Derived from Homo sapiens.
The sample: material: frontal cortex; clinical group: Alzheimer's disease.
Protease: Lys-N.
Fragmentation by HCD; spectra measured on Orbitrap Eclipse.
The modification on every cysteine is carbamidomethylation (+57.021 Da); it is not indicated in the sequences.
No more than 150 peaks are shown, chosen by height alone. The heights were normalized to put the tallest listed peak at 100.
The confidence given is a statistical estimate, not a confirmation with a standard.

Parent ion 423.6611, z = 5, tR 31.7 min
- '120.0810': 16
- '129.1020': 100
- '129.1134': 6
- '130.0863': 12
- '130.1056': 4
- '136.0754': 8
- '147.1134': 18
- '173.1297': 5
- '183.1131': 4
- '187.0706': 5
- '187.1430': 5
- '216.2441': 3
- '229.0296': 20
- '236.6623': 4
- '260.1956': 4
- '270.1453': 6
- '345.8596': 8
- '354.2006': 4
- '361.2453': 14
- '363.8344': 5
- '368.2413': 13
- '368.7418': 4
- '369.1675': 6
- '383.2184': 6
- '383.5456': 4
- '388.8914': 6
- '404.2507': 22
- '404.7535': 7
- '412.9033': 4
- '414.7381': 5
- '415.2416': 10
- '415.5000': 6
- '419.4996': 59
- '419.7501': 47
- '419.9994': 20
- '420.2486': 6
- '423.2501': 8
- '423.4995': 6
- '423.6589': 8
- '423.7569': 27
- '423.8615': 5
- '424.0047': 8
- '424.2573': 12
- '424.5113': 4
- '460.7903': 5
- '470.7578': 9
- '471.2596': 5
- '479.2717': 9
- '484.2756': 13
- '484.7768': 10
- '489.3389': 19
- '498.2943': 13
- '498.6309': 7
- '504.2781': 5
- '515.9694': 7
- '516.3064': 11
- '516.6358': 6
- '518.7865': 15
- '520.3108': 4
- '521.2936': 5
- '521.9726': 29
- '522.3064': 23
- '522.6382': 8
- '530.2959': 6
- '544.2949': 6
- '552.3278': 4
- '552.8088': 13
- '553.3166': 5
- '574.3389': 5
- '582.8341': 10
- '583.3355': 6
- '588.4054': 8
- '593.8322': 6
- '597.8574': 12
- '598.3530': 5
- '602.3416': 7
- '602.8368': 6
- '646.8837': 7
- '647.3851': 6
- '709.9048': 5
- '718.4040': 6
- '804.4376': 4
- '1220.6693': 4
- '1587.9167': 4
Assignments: [(404.2507, "y7++"), (460.7903, "y8++ +I"), (419.7501, "b8++"), (484.2756, "b9++ +E"), (597.8574, "b11++ +VK"), (423.6589, "parent^5"), (129.1134, "imm. R"), (404.7535, "y7++ isotope"), (420.2486, "b8++ isotope"), (423.8615, "parent^5 isotope"), (484.7768, "b9++ isotope")]
Possible peptides:
#1 KRGRPAATEVKIPKPRGRP | 60%
Observed mass: 2113.269 Da